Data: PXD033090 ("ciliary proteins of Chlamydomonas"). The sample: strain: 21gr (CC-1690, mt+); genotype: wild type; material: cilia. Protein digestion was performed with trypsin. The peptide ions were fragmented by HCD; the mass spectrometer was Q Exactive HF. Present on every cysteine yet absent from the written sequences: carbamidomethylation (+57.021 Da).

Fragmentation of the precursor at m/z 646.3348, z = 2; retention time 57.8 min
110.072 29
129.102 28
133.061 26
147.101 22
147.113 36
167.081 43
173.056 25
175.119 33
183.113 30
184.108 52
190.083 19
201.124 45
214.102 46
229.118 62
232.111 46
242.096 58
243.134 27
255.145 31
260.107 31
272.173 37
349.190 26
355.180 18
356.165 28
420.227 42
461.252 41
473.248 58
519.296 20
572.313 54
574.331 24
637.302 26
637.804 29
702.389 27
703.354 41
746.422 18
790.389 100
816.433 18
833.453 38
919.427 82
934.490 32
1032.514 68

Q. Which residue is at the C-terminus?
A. That is lysine (K).

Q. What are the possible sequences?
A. LDETSVQVAAMK, 0.99

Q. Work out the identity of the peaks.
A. 147.11 is y1 +K, 349.19 is y3 +AM, 420.23 is y4 +A, 519.30 is y5 +V, 746.42 is y7 +VQ, 833.45 is y8 +S, 229.12 is b2 +LD, 129.10 is y1-18, 816.43 is y8-17, 201.12 is a2

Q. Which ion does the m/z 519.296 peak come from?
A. m/z: 519.296 | Ion: y5 | Description: the last 5 residues (VAAMK), charge 1+

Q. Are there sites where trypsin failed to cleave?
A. The peptide contains none.